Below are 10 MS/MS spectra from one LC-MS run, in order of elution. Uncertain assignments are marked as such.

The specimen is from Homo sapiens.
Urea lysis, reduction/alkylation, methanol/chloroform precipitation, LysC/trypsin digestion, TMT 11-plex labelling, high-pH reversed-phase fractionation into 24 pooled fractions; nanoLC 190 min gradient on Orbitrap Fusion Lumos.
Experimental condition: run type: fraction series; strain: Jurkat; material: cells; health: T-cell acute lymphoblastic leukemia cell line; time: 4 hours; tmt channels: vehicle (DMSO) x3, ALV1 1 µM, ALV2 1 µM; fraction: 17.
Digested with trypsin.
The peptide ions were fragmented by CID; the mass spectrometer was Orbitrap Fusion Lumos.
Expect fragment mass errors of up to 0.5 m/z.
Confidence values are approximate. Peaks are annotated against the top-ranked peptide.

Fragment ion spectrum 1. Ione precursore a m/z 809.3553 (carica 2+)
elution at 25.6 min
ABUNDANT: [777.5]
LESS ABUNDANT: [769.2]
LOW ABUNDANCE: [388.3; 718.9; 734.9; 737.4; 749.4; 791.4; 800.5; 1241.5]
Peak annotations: 388.3: y(4)
Best match: (tmt)-M(ox)C(cam)QFC(cam)EEAAAR - toss-up, 60%

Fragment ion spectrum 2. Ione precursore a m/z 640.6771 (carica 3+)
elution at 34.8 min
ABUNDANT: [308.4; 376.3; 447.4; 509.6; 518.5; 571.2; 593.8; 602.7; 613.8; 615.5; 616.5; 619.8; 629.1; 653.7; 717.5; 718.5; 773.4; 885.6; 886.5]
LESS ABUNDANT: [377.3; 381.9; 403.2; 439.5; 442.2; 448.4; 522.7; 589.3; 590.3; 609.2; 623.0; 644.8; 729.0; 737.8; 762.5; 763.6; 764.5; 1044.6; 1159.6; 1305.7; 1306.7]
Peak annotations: 308.4: y(4)++; 376.3: y(1); 377.3: y(1) isotope; 381.9: y(5)++; 439.5: y(6)++; 447.4: y(2); 448.4: y(2) isotope; 518.5: y(8)++ or y(3); 522.7: b(9)++; 602.7: y(10)++; 615.5: y(4); 616.5: y(4) isotope; 653.7: b(11)++; 717.5: b(5); 718.5: b(5) isotope; 737.8: b(13)++; 762.5: y(5); 885.6: b(7); 1305.7: b(11)
Best match: (tmt)-EVSTAPAGTDM(ox)PAAK(tmt) - near certain, 99%
Precursor mass error: +1.0 ppm
Protein's organism: Homo sapiens

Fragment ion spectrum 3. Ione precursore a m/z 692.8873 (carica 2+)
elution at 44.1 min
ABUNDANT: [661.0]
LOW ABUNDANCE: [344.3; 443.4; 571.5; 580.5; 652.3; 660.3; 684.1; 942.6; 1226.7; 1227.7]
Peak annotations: 344.3: b(1); 443.4: b(2); 571.5: b(3); 580.5: y(3); 684.1: p-H2O++; 942.6: y(6)
Best match: (tmt)-NVQSM(ox)FGK(tmt) - very likely, 90%
Precursor mass error: +1.0 ppm
Protein's organism: Homo sapiens

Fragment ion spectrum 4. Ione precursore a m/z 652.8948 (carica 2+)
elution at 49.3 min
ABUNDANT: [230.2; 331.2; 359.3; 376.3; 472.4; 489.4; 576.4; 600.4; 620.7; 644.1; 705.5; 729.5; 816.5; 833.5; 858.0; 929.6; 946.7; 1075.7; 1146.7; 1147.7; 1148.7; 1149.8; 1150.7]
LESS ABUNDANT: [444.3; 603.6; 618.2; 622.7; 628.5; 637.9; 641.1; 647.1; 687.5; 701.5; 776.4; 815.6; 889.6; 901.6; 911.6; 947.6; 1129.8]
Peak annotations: 331.2: a(1); 359.3: b(1); 376.3: y(1); 444.3: a(2); 472.4: b(2); 489.4: y(2); 576.4: y(3); 600.4: b(3); 644.1: p-H2O++; 687.5: y(4)-H2O; 701.5: a(4); 705.5: y(4); 729.5: b(4); 815.6: y(5)-H2O; 816.5: b(5); 833.5: y(5); 901.6: a(6); 911.6: b(6)-H2O; 929.6: b(6); 946.7: y(6); 947.6: y(6) isotope
Best match: (tmt)-EIQESLK(tmt) - near certain, 99%
Precursor mass error: -0.2 ppm

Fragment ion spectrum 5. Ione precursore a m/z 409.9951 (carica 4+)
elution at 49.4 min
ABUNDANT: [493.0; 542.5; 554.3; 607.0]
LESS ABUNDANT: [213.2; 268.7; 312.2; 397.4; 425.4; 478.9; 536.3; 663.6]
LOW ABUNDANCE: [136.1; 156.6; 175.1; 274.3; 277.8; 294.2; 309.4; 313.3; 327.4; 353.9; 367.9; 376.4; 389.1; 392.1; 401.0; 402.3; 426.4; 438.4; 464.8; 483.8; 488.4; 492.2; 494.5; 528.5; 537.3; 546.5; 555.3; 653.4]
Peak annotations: 136.1: imm Y; 156.6: y(2)++; 175.1: y(1); 277.8: y(4)++; 312.2: y(2); 327.4: y(5)++; 367.9: b(2)++; 425.4: y(3); 426.4: y(3) isotope; 493.0: b(4)++; 542.5: b(5)++; 554.3: y(4); 555.3: y(4) isotope; 607.0: b(6)++; 653.4: y(5); 663.6: b(7)++
Best match: (tmt)-K(tmt)FSYVELHR - near certain, 99%
Precursor mass error: +0.6 ppm
Protein's organism: Homo sapiens

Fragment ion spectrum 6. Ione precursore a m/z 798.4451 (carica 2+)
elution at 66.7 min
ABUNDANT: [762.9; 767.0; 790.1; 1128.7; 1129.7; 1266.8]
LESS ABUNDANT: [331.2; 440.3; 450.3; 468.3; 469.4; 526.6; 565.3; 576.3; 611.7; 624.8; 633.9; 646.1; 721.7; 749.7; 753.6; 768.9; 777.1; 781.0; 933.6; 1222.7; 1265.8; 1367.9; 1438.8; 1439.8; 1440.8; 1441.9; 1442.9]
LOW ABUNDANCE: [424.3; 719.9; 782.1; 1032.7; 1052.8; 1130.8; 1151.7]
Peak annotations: 331.2: b(1); 440.3: a(2); 450.3: b(2)-H2O; 468.3: b(2); 526.6: b(7)++; 565.3: b(3); 1128.7: y(10); 1265.8: y(11)
Best match: (tmt)-THPVC(cam)NLVASLR - very likely, 95%
Precursor mass error: -3.8 ppm
Protein's organism: Homo sapiens

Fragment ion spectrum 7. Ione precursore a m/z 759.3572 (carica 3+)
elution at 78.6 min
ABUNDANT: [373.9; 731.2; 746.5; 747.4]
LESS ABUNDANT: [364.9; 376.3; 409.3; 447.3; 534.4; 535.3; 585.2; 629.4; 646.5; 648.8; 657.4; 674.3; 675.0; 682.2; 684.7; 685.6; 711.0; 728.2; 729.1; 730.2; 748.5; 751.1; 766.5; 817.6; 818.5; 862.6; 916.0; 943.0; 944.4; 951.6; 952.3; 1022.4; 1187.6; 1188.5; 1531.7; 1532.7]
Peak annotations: 364.9: y(5)-H2O++; 373.9: y(5)++; 376.3: y(1); 409.3: y(6)++; 447.3: y(2); 534.4: y(3); 674.3: b(11)++ or y(11)-NH3++; 746.5: y(5); 747.4: y(5) isotope; 817.6: y(6)
Best match: (ac)-M(ox)EC(cam)PHLSSSVC(cam)IAPDSAK(tmt) - very likely, 90%
Precursor mass error: +0.5 ppm
Protein's organism: Homo sapiens

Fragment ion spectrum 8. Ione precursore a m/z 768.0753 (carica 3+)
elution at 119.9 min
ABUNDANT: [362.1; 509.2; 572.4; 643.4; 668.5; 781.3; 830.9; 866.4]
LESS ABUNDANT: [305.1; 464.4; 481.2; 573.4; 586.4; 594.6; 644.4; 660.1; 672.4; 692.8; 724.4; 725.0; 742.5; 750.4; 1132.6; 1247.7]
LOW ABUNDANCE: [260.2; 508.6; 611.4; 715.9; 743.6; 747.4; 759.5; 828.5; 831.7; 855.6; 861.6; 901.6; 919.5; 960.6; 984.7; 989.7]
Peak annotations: 572.4: y(5); 573.4: y(5) isotope; 643.4: y(6); 644.4: y(6) isotope; 660.1: b(11)++; 692.8: y(13)++; 724.4: b(12)++ or y(7)-H2O; 742.5: y(7); 743.6: y(7) isotope; 781.3: b(13)++; 830.9: b(14)++; 855.6: y(8); 866.4: b(15)++; 984.7: y(9); 989.7: b(8)
Best match: (tmt)-SALNSESASELELVAPTQAR - very likely, 90%
Precursor mass error: +1.1 ppm
Protein's organism: Homo sapiens

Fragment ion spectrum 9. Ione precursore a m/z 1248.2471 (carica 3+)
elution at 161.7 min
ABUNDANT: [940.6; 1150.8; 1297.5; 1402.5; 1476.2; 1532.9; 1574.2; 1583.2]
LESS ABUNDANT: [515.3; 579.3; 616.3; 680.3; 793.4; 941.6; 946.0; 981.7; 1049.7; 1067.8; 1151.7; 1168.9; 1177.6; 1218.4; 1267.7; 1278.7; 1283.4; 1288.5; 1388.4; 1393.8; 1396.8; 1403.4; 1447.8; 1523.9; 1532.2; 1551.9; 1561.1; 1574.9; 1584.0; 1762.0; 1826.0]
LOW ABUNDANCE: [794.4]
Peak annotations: 579.3: y(4); 680.3: y(5); 793.4: y(6); 794.4: y(6) isotope; 940.6: y(7); 941.6: y(7) isotope; 946.0: b(14)++; 981.7: b(15)++; 1067.8: b(17)++; 1150.8: y(9); 1168.9: b(19)++; 1267.7: b(9); 1278.7: y(10); 1297.5: b(21)++; 1396.8: b(10); 1402.5: b(23)++; 1532.2: b(25)++; 1583.2: b(26)++; 1762.0: b(13)
Best match: (tmt)-HAQFVVEQVESYDEAGDSDEQPIFLTPC(cam)M(ox)R - very likely, 90%
Precursor mass error: +1.7 ppm
Protein's organism: Homo sapiens

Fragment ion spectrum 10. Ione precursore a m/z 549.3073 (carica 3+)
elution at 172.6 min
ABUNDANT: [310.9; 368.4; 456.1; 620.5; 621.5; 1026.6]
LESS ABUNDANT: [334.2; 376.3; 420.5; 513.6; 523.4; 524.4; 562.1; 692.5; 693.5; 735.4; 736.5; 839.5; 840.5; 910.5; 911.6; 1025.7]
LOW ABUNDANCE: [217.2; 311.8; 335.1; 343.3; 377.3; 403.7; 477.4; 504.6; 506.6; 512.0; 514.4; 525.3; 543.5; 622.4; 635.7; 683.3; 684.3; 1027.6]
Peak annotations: 310.9: y(3)++; 343.3: b(1); 368.4: y(4)++; 376.3: y(1); 377.3: y(1) isotope; 420.5: b(5)++; 456.1: b(6)++; 513.6: b(7)++; 523.4: y(2); 524.4: y(2) isotope; 562.1: b(8)++; 620.5: y(3); 635.7: b(9)++; 692.5: b(4); 735.4: y(4); 839.5: b(5); 910.5: b(6); 1025.7: b(7)
Best match: (tmt)-LYGEFADPFK(tmt) at M+1 - very likely, 90%